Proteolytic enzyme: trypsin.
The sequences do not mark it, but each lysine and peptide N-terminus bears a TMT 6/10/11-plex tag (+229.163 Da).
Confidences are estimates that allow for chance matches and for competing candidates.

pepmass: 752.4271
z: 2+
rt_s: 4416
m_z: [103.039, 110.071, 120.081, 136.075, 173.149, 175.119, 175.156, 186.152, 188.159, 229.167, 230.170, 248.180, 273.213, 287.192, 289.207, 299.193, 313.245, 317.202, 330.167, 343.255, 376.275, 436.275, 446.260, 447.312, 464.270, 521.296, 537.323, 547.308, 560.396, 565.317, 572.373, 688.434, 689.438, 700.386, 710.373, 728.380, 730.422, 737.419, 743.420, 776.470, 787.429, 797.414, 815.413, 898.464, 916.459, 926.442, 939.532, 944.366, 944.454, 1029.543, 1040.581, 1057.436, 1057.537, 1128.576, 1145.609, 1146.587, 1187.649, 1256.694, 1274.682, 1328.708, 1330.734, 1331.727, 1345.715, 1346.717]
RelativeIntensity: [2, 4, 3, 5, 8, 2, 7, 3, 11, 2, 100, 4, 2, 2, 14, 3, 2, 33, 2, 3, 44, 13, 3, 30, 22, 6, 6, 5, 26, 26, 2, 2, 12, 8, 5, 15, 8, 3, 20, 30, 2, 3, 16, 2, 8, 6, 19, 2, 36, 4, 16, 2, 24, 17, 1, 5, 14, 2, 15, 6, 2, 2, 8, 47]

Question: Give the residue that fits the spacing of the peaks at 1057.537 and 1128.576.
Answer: gap=71.039; residue=alanine (A); residue mass=71.037

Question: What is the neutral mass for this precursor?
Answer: 1502.840 Da, where the mass equals 2 times (m/z − 1.00728).

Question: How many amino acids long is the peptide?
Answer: Peptide length = 9 residues.

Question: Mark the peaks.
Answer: 376.275: y1 +K, 447.312: y2 +A, 560.396: y3 +L, 689.438: y4 +E, 776.470: y5 +S, 939.532: y6 +Y, 1040.581: y7 +T, 1187.649: y8 +F, 317.202: b1 +S, 464.270: b2 +F, 565.317: b3 +T, 728.380: b4 +Y, 815.413: b5 +S, 944.454: b6 +E, 1057.537: b7 +L, 1128.576: b8 +A, 446.260: b2-H2O, 547.308: b3-H2O, 710.373: b4-H2O, 926.442: b6-H2O, 289.207: a1, 436.275: a2, 537.323: a3, 700.386: a4, 916.459: a6, 1029.543: a7, 743.420: precursor-H2O²⁺, 330.167: int(SEL), 120.081: F immonium, 136.075: Y immonium, 230.170: intact tag

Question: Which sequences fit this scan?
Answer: SFTYSELAK
Chance of being right: 0.99

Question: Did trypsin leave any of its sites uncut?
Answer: Missed cleavages: none.

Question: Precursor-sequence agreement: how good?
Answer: Taking 752.4266 as the calculated m/z, the error equals +0.7 ppm.

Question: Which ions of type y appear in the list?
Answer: y1, y2, y3, y4, y5, y6, y7 and y8.

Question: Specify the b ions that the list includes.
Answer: b1, b2, b3, b4, b5, b6, b7 and b8.